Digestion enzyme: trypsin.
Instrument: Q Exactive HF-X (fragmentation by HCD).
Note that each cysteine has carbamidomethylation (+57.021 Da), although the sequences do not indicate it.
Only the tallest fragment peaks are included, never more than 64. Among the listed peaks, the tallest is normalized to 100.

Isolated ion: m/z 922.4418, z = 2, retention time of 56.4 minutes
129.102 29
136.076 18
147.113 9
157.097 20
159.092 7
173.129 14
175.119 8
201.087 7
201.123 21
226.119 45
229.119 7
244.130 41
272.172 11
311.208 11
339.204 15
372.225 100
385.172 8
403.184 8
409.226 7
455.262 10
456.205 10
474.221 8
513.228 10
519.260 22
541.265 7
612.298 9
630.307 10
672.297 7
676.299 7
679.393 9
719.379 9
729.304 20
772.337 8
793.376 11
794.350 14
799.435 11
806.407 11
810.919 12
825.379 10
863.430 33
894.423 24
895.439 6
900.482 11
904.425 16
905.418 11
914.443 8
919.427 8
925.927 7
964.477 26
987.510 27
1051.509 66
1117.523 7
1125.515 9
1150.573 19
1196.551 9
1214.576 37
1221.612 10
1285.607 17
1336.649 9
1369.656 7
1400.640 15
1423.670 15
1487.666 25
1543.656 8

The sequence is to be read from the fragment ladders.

The precursor sits at m/z 922.4418 with charge 2+, so the neutral mass is 1842.869 Da.

y series, C-terminal end first, starting from the mass of water plus a proton (19.018):
y1 147.113: +128.095 = K
y3 372.225: +225.112 = a mass that would fit P + Q
y4 519.260: +147.035 = M(+15.99)
y6 719.379: +200.119 = a mass that would fit L/I + S, or T + V
y7 806.407: +87.028 = S
y8 863.430: +57.023 = G
y9 964.477: +101.047 = T
y10 1051.509: +87.032 = S
y11 1214.576: +163.067 = Y
y12 1285.607: +71.031 = A
y13 1400.640: +115.033 = D
y14 1487.666: +87.026 = S
How far from the last y ion to MH+? 356.21 = a stretch of undetermined residues

The b ions, taken from the N-terminus, build up from a proton (1.007):
b(n) 157.097: +156.090 = a mass that would fit R, or G + V
b(n) 244.130: +87.033 = S
b(n) 630.307: +386.177 = a stretch of undetermined residues
b(n) 793.376: +163.069 = Y
b(n) 1125.515: +332.139 = a stretch of undetermined residues

Between the cleavages of b 244.130 and y 1487.666, by the precursor mass: 113.09 = L/I

That gives [156.090]SLSDAYSTGS[200.119]M[Oxidation][225.112]K; these steps do not settle the rest. L is written for L/I.

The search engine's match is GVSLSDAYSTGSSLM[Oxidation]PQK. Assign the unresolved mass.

- GV: calculated 156.090, observed 156.090
- SL: calculated 200.116, observed 200.119
- PQ: calculated 225.111, observed 225.112
The peptide's calculated mass is 1842.867 Da.

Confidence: 0.99
Marked peaks:
  129.102 a2
  136.076 imm(Y)
  147.113 y1
  157.097 b2
  173.129 SL-CO internal
  201.123 SL internal
  226.119 b3-H2O
  244.130 b3
  339.204 b4-H2O
  372.225 y3
  403.184 SLSD internal
  455.262 y4-CH4SO
  519.260 y4
  541.265 b6-H2O
  612.298 b7-H2O
  630.307 b7
  719.379 y6
  793.376 b8
  799.435 y8-CH4SO
  806.407 y7
  863.430 y8
  900.482 y9-CH4SO
  964.477 y9
  987.510 y10-CH4SO
  1051.509 y10
  1125.515 b12
  1150.573 y11-CH4SO
  1214.576 y11
  1221.612 y12-CH4SO
  1285.607 y12
  1400.640 y13
  1423.670 y14-CH4SO
  1487.666 y14